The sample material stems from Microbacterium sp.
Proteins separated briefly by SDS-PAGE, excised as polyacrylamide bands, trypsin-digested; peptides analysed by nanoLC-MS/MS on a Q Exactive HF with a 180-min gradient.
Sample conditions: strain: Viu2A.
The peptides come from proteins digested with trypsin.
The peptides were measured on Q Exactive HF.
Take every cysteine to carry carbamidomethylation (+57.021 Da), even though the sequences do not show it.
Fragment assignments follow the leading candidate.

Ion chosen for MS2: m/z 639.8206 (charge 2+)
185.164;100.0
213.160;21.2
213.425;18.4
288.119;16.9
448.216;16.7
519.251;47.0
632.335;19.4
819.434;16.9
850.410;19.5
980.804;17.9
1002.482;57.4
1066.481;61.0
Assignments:
* 448.216 = y4
* 519.251 = y5 +A
* 632.335 = y6 +I
* 850.410 = y8 +AM[Oxidation]
* 1066.481 = y10 +TD
* 213.160 = b2 +VL
* 1002.482 = y10-64
* 185.164 = a2
* 288.119 = internal TDA
Leading candidate: VLTDAM[Oxidation]IASGER (0.90)
Modifications: oxidation on M6; Chemical formula: C52H91N15O20S; Theoretical neutral mass: 1277.6286 Da; Cleavages seen: 5 of 11; Observed mass: 1277.627 Da; Order not shown by the fragments: V1-L2, T3-D4, A5-M6, S9-R12